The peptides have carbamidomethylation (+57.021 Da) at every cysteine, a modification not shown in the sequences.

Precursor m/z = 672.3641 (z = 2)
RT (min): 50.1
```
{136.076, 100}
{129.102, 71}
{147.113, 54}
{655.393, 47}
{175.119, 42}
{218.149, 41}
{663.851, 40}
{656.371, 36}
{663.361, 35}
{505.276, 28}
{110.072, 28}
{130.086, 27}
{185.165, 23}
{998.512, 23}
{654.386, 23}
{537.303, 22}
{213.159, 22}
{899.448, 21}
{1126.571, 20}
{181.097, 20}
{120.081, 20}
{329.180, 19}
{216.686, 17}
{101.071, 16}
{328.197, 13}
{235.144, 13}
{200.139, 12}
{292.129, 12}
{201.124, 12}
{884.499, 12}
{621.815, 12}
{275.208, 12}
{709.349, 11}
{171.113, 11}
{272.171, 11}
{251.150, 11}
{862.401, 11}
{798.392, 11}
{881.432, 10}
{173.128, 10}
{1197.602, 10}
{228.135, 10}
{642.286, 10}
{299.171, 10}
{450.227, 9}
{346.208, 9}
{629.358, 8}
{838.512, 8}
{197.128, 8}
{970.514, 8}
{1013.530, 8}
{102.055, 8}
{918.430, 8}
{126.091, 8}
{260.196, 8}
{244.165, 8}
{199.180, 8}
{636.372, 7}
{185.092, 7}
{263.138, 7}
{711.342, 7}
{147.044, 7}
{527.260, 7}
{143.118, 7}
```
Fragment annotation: 147.113 y1 +K | 218.149 y2 +A | 346.208 y3 +Q | 537.303 y9^2 | 798.392 b6 | 899.448 b7 +T | 450.227 b7^2 | 998.512 b8 +V | 1126.571 b9 +Q | 1197.602 b10 +A | 129.102 y1-H2O | 130.086 y1-NH3 | 200.139 y2-H2O | 201.124 y2-NH3 | 328.197 y3-H2O | 329.180 y3-NH3 | 881.432 b7-H2O | 970.514 a8 | 663.361 p-H2O^2 | 663.851 p-NH3^2 | 299.171 internal VQA | 101.071 imm. Q | 102.055 imm. E
Interpretation: (+42.01)-LDRLEETVQAK (moderate, 65%)

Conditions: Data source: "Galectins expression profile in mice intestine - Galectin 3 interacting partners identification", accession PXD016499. Source organism: Mus musculus. Conditions of this sample: strain: C57BL/6; material: jejunum enterocytes. Proteins were digested with trypsin. The method of fragmentation was HCD.